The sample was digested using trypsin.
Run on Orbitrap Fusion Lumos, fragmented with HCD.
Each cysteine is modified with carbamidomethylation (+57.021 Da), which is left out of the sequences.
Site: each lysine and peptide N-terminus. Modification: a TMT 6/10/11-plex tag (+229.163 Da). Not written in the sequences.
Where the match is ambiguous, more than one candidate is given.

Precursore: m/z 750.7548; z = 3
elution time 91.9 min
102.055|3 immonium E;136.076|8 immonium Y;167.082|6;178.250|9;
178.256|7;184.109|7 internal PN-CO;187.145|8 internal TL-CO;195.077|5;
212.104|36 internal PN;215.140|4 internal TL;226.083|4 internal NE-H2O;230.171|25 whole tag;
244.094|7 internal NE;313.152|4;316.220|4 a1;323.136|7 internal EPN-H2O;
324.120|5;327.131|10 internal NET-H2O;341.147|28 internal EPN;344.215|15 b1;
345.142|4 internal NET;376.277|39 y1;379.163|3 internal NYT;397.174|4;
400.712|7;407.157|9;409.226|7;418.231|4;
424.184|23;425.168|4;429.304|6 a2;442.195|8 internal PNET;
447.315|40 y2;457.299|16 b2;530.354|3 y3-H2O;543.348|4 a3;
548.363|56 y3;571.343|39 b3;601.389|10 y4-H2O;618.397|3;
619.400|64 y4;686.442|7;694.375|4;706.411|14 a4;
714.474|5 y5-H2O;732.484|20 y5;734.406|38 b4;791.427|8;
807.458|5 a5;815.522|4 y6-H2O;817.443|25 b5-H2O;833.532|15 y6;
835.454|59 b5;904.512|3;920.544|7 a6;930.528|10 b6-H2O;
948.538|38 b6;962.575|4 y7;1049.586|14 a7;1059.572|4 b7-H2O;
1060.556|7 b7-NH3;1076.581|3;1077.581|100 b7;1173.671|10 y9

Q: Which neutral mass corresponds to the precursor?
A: Take the m/z, subtract 1.00728, multiply what remains by 3, and you get 2249.243 Da.

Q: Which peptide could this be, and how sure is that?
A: NLNYTLEPNETLATAK
Confidence: 0.99

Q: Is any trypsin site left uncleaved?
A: No.

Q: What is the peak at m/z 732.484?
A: That's y5 at m/z 732.484, in other words the last 5 residues (LATAK), charge 1+.

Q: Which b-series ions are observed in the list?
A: b1, b2, b3, b4, b5, b6 and b7.